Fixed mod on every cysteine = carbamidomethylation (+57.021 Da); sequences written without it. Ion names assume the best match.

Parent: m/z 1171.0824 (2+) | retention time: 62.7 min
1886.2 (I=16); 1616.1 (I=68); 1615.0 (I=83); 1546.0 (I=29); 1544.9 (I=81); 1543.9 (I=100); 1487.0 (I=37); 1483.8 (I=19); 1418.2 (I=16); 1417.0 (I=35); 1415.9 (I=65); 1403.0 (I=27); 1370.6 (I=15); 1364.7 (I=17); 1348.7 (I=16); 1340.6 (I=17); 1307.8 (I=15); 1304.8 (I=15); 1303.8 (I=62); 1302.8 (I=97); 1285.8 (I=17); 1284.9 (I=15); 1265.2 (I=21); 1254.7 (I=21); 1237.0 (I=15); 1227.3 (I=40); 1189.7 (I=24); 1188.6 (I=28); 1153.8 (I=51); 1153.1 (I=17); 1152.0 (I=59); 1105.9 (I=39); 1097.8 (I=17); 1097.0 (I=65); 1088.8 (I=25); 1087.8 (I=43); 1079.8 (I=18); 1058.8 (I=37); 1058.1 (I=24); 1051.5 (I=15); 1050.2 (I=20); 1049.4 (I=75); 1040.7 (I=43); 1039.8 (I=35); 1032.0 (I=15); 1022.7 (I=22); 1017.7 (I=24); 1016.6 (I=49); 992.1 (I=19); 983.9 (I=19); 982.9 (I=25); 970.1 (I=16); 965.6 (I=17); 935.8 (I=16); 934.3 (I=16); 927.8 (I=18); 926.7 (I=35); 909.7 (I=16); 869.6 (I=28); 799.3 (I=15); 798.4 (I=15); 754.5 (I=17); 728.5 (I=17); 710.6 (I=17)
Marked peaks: y7 = 754.5; y8 +D = 869.6; y9 +F = 1016.6; y10 +A = 1087.8; y12 +NT = 1302.8; y13 +I = 1415.9; y14 +A = 1487.0; y15 +G = 1543.9; y16 +A = 1615.0; y19 +GDV = 1886.2; b10 = 926.7; b11 +I = 1039.8; b12 +N = 1153.8; y12-H2O = 1284.9; y12-NH3 = 1285.8; b7-NH3 = 710.6; b10-NH3 = 909.7; b11-NH3 = 1022.7; b14-H2O = 1307.8; b21 2+ or y21-H2O 2+ = 1049.4; b22 2+ or y22-H2O 2+ = 1105.9; b10 isotope = 927.8; y9 isotope = 1017.7; y10 isotope = 1088.8; y12 isotope = 1303.8; y13 isotope = 1417.0; y15 isotope = 1544.9; y16 isotope = 1616.1
Proposed sequence: LINDGDVAGAINTAFDHTGVDIL
P(correct): 99%
Other contenders: none found
Formula: C102H161N27O36
Monoisotopic mass: 2340.1598 Da
Error: -4.1 ppm
Matched intensity: 59%
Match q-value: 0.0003
Organism: Bacillus subtilis
Termini: one end was not made by the enzyme

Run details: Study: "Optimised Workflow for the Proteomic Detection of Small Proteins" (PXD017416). The sample was obtained from Bacillus subtilis subsp. subtilis str. 168. Sample conditions: strain: 168 trp+; material: cells (intracellular proteins); extract: Arg-C digest; method: LTQ Orbitrap Elite, CID. Spectra were acquired by CID fragmentation. The fragment scans are low resolution (about ±0.5 m/z).